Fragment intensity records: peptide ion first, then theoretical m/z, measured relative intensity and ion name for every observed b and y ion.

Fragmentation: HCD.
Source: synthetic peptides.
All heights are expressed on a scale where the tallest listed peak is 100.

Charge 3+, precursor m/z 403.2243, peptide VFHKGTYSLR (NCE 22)
175.1190 3 y1
247.1441 8 b2
269.6528 2 y4^2
288.2030 2 y2
335.6872 2 b6^2
375.2350 11 y3
384.2030 2 b3
412.7349 8 y7^2
417.2189 2 b7^2
481.2643 100 y8^2
538.2984 8 y4
554.7985 71 y9^2
639.3461 1 y5
696.3675 14 y6
824.4625 9 y7

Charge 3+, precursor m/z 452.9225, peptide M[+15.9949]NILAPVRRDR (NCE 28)
175.1190 44 y1
262.0856 36 b2
290.1459 1 y2
375.1697 32 b3
399.7383 11 y6^2
435.2568 37 y7^2
491.7989 100 y8^2
548.3409 38 y9^2
591.8242 14 b10^2
602.3481 15 y4
605.3624 21 y10^2

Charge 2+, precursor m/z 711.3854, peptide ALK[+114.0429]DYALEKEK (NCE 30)
147.1128 14 y1
185.1284 11 b2
276.1554 15 y2
404.2504 25 y3
427.2664 50 b3
533.2930 23 y4
542.2933 11 b4
619.3248 100 y9^2
638.3326 4 b10^2
646.3770 22 y5
675.8668 31 y10^2
705.3566 12 b5
717.4141 29 y6
776.3937 4 b6
880.4775 52 y7
889.4778 6 b7
995.5044 95 y8
1018.5204 7 b8
1237.6423 29 y9

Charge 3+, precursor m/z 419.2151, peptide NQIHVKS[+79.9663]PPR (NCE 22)
175.1190 3 y1
185.1159 7 y3^2
243.1088 22 b2
272.1717 3 y2
332.6625 8 y5^2
356.1928 4 b3
360.7112 5 b6^2
369.2245 33 y3
382.1967 9 y6^2
444.2104 4 b7^2
450.7262 26 y7^2
493.2518 4 b4
507.2682 100 y8^2
536.2228 5 y4
571.2975 17 y9^2
592.3202 3 b5
664.3178 4 y5
720.4152 1 b6
763.3862 5 y6

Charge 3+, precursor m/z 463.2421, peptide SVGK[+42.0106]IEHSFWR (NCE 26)
175.1190 2 y1
187.1077 9 b2
361.1983 1 y2
366.6824 2 y5^2
487.7458 6 y7^2
508.2667 2 y3
572.7985 4 y8^2
595.2987 6 y4
601.3093 100 y9^2
650.8435 3 y10^2
732.3576 6 y5
861.4002 8 y6
974.4843 7 y7

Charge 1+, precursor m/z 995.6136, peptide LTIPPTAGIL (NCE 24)
623.3763 2 b6
668.3978 100 y7
694.4134 11 b7
751.4349 4 b8
781.4818 7 y8
864.5189 14 b9

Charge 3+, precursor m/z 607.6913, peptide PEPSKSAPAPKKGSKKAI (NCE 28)
203.1390 3 y2
227.1026 40 b2
331.2340 4 y3
478.8162 6 y9^2
545.7982 1 b11^2
562.8611 4 y11^2
598.3797 2 y12^2
603.3824 3 y6
609.8457 3 b12^2
641.8957 9 y13^2
705.9432 4 y14^2
731.4774 3 y7
745.9199 3 b15^2
749.4592 5 y15^2
797.9856 100 y16^2
809.9674 3 b16^2
862.5069 3 y17^2
865.4414 2 b9
956.6251 1 y9
1124.7150 2 y11